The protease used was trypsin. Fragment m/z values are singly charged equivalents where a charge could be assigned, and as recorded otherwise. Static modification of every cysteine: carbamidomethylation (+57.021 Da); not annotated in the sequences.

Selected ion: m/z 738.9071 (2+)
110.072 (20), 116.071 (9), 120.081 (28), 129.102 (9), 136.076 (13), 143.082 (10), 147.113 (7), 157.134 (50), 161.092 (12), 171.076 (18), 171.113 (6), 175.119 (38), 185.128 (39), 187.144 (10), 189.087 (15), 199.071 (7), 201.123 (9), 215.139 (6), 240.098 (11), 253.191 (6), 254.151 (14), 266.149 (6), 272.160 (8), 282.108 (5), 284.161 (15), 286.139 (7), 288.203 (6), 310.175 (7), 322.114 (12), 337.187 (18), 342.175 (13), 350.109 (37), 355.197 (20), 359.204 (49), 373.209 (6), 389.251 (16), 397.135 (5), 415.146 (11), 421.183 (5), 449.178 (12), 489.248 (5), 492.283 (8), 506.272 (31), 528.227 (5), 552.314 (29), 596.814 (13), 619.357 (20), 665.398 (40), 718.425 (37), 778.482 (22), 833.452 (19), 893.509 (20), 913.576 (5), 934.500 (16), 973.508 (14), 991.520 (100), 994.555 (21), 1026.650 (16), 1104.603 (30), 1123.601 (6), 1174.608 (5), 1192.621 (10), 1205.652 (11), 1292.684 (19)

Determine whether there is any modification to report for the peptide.
No modifications to list.

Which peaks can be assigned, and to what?
y(1) +R = 175.119 | y(3) +PS = 359.204 | y(4) +F = 506.272 | y(5) +L = 619.357 | y(6) +V = 718.425 | y(7) +D = 833.452 | y(8) +T = 934.500 | y(9) +G = 991.520 | y(10) +L = 1104.603 | y(11) +T = 1205.652 | y(12) +S = 1292.684 | b(2) +AL = 185.128 | b(3) +S = 272.160 | b(4) +T = 373.209 | y(3)-NH3 = 342.175 | y(4)-NH3 = 489.248 | y(9)-H2O = 973.508 | b(3)-H2O = 254.151 | b(4)-H2O = 355.197 | a(2) = 157.134 | int(ST-CO) = 161.092 | int(ST-H2O) = 171.076 | int(LG) = 171.113 | int(TL-CO) = 187.144 | int(ST) = 189.087 | int(LS) = 201.123 | int(TL) = 215.139 | F immonium = 120.081

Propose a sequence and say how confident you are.
ALSTLGTDVLFPSR (confidence 0.99)